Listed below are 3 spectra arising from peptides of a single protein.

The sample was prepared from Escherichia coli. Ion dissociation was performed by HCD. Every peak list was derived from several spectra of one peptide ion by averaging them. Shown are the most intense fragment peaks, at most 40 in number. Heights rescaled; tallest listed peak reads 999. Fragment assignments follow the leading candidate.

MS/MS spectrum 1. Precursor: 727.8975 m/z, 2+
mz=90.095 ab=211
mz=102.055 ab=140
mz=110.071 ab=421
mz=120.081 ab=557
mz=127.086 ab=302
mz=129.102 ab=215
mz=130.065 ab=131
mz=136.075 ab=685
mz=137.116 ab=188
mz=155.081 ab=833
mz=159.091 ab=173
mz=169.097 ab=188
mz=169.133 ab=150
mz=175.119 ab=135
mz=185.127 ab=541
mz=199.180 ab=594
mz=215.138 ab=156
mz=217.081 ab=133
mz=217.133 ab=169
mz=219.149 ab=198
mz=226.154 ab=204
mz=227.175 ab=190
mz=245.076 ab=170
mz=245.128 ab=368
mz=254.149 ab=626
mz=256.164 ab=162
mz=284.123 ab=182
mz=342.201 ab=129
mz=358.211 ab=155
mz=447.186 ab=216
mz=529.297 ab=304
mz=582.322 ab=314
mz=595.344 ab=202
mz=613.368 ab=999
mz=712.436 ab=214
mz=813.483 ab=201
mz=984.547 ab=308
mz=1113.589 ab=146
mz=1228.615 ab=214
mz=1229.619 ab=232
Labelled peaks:
185.127	y1 +R[+10.0083]
256.164	y2 +A
613.368	y5 +PFI
712.436	y6 +V
813.483	y7 +T
984.547	y9 +GN
1113.589	y10 +E
1228.615	y11 +D
227.175	b2 +LL
342.201	b3 +D
199.180	a2
358.211	internal-PFI
102.055	imm. E
120.081	imm. F
1229.619	y11 M+1
Possible peptides:
1. LLDEGNTVPFIAR[+10.0083] - 0.99

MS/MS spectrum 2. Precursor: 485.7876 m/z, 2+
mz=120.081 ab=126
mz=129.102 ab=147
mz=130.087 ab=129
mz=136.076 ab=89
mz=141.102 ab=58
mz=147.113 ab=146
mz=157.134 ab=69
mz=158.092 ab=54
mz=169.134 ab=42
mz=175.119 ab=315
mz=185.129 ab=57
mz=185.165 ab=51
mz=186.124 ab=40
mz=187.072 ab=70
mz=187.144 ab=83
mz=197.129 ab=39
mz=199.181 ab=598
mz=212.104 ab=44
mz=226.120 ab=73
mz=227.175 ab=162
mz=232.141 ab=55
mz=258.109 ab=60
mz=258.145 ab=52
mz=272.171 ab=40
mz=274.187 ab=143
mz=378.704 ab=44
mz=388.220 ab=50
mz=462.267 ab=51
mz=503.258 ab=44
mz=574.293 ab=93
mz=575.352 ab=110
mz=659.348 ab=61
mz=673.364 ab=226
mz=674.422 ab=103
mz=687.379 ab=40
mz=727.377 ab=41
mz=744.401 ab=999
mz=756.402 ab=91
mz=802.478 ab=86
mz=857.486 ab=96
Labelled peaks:
175.119	y1 +R
673.364	y6
744.401	y7 +A
857.486	y8 +I
227.175	b2 +II
158.092	y1-NH3
727.377	y7-NH3
199.181	a2
157.134	internal-IA-CO
185.129	internal-IA
187.072	internal-GE
258.109	internal-AGE
Possible peptides:
1. IIAGEIQAR - 0.99

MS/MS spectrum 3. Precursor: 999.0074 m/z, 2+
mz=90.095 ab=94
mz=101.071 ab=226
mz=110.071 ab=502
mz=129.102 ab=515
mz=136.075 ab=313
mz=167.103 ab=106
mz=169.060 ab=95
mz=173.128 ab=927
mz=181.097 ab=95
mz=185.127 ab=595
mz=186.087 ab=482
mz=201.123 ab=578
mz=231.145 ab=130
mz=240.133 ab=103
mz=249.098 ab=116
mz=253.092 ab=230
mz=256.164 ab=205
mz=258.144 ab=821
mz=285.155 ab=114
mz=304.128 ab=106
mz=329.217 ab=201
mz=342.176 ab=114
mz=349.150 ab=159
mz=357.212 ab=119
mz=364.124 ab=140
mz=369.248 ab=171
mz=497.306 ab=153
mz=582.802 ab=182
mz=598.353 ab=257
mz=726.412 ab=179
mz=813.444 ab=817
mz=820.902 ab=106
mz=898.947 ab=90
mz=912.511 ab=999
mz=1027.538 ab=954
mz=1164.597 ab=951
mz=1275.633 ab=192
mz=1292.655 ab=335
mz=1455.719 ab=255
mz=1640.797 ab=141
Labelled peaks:
185.127	y1 +R[+10.0083]
256.164	y2 +A
369.248	y3 +L
497.306	y4 +Q
598.353	y5 +T
726.412	y6 +Q
813.444	y7 +S
912.511	y8 +V
1027.538	y9 +D
1164.597	y10 +H
582.802	y10++
1292.655	y11 +Q
1455.719	y12 +Y
1640.797	y14 +GQ
820.902	y14++
898.947	y16++ +GV
201.123	b2 +SI
258.144	b3 +G
357.212	b4 +V
1275.633	y11-NH3
240.133	b3-H2O
173.128	a2
329.217	a4
186.087	internal-GQ
253.092	internal-HD
285.155	internal-VGQ
342.176	internal-GVGQ
349.150	internal-GQY
101.071	imm. Q
110.071	imm. H
136.075	imm. Y
Possible peptides:
1. SIGVGQYQHDVSQTQLAR[+10.0083] - 0.99

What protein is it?
Protein YhgF (yhgF, P46837).

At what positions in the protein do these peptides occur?
IIAGEIQAR (9-17), LLDEGNTVPFIAR (27-39), SIGVGQYQHDVSQTQLAR (464-481).

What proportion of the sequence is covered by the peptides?
Coverage = 40/773 residues = 5%.